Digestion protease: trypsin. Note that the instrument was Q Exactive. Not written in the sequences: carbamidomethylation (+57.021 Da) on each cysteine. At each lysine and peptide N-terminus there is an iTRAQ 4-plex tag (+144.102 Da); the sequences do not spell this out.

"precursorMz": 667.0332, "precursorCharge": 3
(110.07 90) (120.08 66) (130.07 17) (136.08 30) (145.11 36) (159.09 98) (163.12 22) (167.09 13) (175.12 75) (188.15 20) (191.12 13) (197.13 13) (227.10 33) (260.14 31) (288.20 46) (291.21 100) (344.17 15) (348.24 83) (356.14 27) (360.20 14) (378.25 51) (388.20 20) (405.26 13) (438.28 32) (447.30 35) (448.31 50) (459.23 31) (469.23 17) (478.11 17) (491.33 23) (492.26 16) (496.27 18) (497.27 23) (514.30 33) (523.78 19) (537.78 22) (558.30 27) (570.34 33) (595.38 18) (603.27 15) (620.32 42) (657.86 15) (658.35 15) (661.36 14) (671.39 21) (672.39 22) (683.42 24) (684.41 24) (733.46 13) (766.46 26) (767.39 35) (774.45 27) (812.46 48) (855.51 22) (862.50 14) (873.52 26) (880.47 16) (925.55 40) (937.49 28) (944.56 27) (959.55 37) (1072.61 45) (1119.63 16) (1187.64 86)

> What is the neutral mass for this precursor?
1998.078 Da, from (m/z − 1.00728) × 3.

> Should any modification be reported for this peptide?
No reportable modification.

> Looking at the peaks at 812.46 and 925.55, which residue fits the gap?
The observed gap, 113.09, agrees with the residue mass of leucine or isoleucine (L/I), 113.08.

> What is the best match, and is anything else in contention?
AFEQFLGHLQAVPELR
Estimated confidence: very strong

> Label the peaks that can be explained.
110.07 H immonium, 120.08 F immonium, 145.11 whole tag, 175.12 y_1+, 188.15 a_1+, 288.20 y_2+, 492.26 b_3+, 497.27 y_4-NH3+, 514.30 y_4+, 537.78 b_8++, 620.32 b_4+, 658.35 b_10++, 661.36 precursor-NH3+++, 684.41 y_6+, 767.39 b_5+, 812.46 y_7+, 880.47 b_6+, 925.55 y_8+, 937.49 b_7+, 1119.63 y_10+, 1187.64 b_9+

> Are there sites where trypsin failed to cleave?
Count: 0.